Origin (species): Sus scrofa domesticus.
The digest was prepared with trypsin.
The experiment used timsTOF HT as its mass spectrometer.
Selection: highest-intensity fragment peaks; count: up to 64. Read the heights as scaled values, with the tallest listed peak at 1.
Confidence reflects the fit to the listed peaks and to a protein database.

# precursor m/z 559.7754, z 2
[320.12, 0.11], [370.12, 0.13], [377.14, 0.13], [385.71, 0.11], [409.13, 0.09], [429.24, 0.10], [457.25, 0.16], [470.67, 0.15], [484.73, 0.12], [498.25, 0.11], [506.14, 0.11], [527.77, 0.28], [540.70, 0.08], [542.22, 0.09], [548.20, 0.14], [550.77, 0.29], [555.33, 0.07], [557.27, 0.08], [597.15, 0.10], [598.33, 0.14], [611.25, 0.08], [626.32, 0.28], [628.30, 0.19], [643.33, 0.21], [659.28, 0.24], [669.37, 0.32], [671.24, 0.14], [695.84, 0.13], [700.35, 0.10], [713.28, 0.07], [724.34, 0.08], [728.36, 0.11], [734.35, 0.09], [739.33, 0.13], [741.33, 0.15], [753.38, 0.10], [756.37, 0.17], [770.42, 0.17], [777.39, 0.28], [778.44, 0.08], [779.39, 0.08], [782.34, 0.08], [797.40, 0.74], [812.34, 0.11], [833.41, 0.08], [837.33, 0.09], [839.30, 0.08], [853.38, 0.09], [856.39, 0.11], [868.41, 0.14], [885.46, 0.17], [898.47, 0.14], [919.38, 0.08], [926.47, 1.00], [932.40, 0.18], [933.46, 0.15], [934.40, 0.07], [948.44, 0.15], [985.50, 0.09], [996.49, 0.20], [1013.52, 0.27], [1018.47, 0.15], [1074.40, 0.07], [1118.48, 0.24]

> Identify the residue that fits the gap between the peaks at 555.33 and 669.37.
Peak-to-peak difference 114.04; matches asparagine (N), residue mass 114.04.

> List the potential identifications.
1. AVDRLNEQSS, probability 0.99

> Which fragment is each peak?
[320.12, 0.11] unassigned, [370.12, 0.13] unassigned, [377.14, 0.13] unassigned, [385.71, 0.11] unassigned, [409.13, 0.09] unassigned, [429.24, 0.10] unassigned, [457.25, 0.16] unassigned, [470.67, 0.15] unassigned, [484.73, 0.12] unassigned, [498.25, 0.11] b(9)-H2O^2, [506.14, 0.11] unassigned, [527.77, 0.28] unassigned, [540.70, 0.08] unassigned, [542.22, 0.09] unassigned, [548.20, 0.14] unassigned, [550.77, 0.29] prec-H2O^2, [555.33, 0.07] b(5), [557.27, 0.08] unassigned, [597.15, 0.10] unassigned, [598.33, 0.14] unassigned, [611.25, 0.08] unassigned, [626.32, 0.28] unassigned, [628.30, 0.19] unassigned, [643.33, 0.21] unassigned, [659.28, 0.24] unassigned, [669.37, 0.32] b(6), [671.24, 0.14] unassigned, [695.84, 0.13] unassigned, [700.35, 0.10] unassigned, [713.28, 0.07] unassigned, [724.34, 0.08] unassigned, [728.36, 0.11] unassigned, [734.35, 0.09] unassigned, [739.33, 0.13] unassigned, [741.33, 0.15] unassigned, [753.38, 0.10] unassigned, [756.37, 0.17] unassigned, [770.42, 0.17] unassigned, [777.39, 0.28] unassigned, [778.44, 0.08] unassigned, [779.39, 0.08] unassigned, [782.34, 0.08] unassigned, [797.40, 0.74] unassigned, [812.34, 0.11] unassigned, [833.41, 0.08] y(7), [837.33, 0.09] unassigned, [839.30, 0.08] unassigned, [853.38, 0.09] unassigned, [856.39, 0.11] unassigned, [868.41, 0.14] unassigned, [885.46, 0.17] unassigned, [898.47, 0.14] a(8), [919.38, 0.08] unassigned, [926.47, 1.00] b(8), [932.40, 0.18] unassigned, [933.46, 0.15] unassigned, [934.40, 0.07] unassigned, [948.44, 0.15] y(8), [985.50, 0.09] unassigned, [996.49, 0.20] unassigned, [1013.52, 0.27] unassigned, [1018.47, 0.15] unassigned, [1074.40, 0.07] unassigned, [1118.48, 0.24] unassigned

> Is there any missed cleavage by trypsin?
1 in total, after R4.

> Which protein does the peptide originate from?
Protegrin-2 (NPG2, P32195), residues 41 to 50 (other genes whose proteins hold it: 45).

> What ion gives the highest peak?
What appears at m/z 926.47 is b(8), namely the first 8 residues (AVDRLNEQ), charge 1+.

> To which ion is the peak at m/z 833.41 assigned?
Peak m/z 833.41 -> y(7): the last 7 residues (RLNEQSS), charge 1+.